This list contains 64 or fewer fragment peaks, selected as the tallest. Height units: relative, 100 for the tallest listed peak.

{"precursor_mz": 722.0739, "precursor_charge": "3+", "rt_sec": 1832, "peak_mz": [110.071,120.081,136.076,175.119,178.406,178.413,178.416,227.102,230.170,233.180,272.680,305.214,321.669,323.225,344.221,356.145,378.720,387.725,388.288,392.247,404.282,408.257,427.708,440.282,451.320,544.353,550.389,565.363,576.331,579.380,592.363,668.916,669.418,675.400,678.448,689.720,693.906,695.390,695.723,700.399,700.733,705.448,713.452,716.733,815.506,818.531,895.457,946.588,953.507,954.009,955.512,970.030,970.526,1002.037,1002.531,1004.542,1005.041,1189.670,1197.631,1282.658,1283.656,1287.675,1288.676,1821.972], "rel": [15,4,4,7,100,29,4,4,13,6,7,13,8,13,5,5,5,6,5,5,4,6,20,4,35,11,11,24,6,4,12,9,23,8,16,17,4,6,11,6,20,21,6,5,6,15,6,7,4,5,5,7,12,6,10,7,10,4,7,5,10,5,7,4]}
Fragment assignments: 451.320 -> y1 +K[+304.2071]; 565.363 -> y2 +N; 678.448 -> y3 +L; 815.506 -> y4 +H; 408.257 -> y4 2+; 392.247 -> b1 +[+304.2071]-S; 592.363 -> b3 +VT; 705.448 -> b4 +L; 818.531 -> b5 +I; 946.588 -> b6 +Q; 1189.670 -> b8 +EN; 110.071 -> imm H; 305.214 -> whole tag
Peptide: [+304.2071]-SVTLIQENC[+57.0215]HLNK[+304.2071]
P(correct): 0.99
Modifications: a TMTpro tag on the N-terminus, carbamidomethylation on C9 and a TMTpro tag on K13 | Monoisotopic mass: 2163.1967 Da | Error: +1.5 ppm | Intensity explained: 26% | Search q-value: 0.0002 | Source protein: tRNA (guanine(27)-N(2))-dimethyltransferase (TRMT1L, Q7Z2T5) | Protein positions: 312-324 | Order not shown by the fragments: V2-T3, E7-N8

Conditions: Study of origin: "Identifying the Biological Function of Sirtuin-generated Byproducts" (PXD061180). Taxon: Homo sapiens. The sample: strain: HCT116; material: cell lysate; extract: soluble fraction after 48-58 °C heat gradient; multiplexed treatments: water control, O-acetyl-ADP-ribose, ADP-ribose, nicotinamide, NAD, AMP (1 mM each). Protease used: trypsin. Acquisition: HCD on Orbitrap Fusion Lumos.